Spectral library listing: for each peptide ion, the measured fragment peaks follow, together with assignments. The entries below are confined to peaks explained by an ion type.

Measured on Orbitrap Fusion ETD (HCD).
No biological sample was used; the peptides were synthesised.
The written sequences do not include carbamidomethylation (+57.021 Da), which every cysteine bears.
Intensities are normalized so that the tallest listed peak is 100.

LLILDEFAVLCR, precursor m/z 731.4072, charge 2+
- 120.08;68.1 Imm-F
- 171.11;7.6 int. AV
- 175.12;13.5 y1
- 199.18;74.4 a2
- 227.18;100.0 b2
- 340.26;32.2 b3
- 448.24;13.9 y3
- 455.28;12.7 int. LILD
- 618.34;37.5 y5
- 765.41;38.8 y6
- 894.43;28.5 y7
- 1009.48;81.3 y8
- 1122.57;78.5 y9
- 1235.64;35.7 y10
Assignment confidence: high

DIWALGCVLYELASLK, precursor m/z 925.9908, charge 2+
- 129.10;9.4 y1-H2O
- 147.11;10.3 y1
- 159.09;95.8 Imm-W
- 201.12;24.8 a2
- 229.12;11.8 b2
- 258.12;22.8 int. WA
- 314.17;58.3 int. ELA
- 347.23;12.3 y3
- 415.20;68.0 b3
- 418.27;9.8 y4
- 486.23;53.6 b4
- 531.35;18.5 y5
- 656.33;7.9 b6
- 660.40;11.1 y6
- 816.36;7.7 b7
- 823.46;21.0 y7
- 936.54;29.9 y8
- 1035.61;11.9 y9
- 1195.65;20.2 y10
- 1252.65;100.0 y11
- 1365.74;36.0 y12
- 1436.77;29.1 y13
- 1437.79;8.2 y13 iso1
Assignment confidence: very high

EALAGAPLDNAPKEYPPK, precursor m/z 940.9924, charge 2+
- 147.11;4.2 y1
- 173.09;9.8 a2
- 185.13;6.0 int. AL
- 201.09;33.2 b2
- 244.17;8.1 y2
- 296.16;12.5 b3-H2O
- 313.19;6.1 int. ALAG
- 314.17;9.5 b3
- 341.22;54.7 y3
- 367.20;6.9 b4-H2O
- 424.22;22.4 b5-H2O
- 504.28;5.8 y4
- 511.25;8.8 int. PLDNA
- 684.86;72.2 y12 2+
- 720.38;6.4 y13 2+
- 748.90;7.9 y14 2+
- 784.40;8.7 y15 2+
- 858.47;34.1 y7
- 912.46;9.6 y8-NH3
- 931.97;6.5 p-H2O 2+
- 1043.56;9.5 y9
- 1158.58;10.1 y10
- 1368.71;100.0 y12
- 1439.74;9.2 y13
- 1496.78;20.9 y14
Assignment confidence: very high

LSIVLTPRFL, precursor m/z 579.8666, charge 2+
- 120.08;40.1 Imm-F
- 173.13;14.5 a2
- 185.16;19.3 int. IV-CO
- 201.12;20.4 b2
- 213.16;15.0 int. IV
- 215.14;6.0 int. LT
- 296.20;39.6 b3-H2O
- 314.21;17.1 b3
- 385.28;5.1 a4
- 413.28;5.4 b4
- 532.32;28.6 y4
- 633.37;56.5 y5
- 746.46;100.0 y6
- 845.52;58.6 y7
- 958.60;7.7 y8
- 1045.64;7.3 y9
Assignment confidence: very high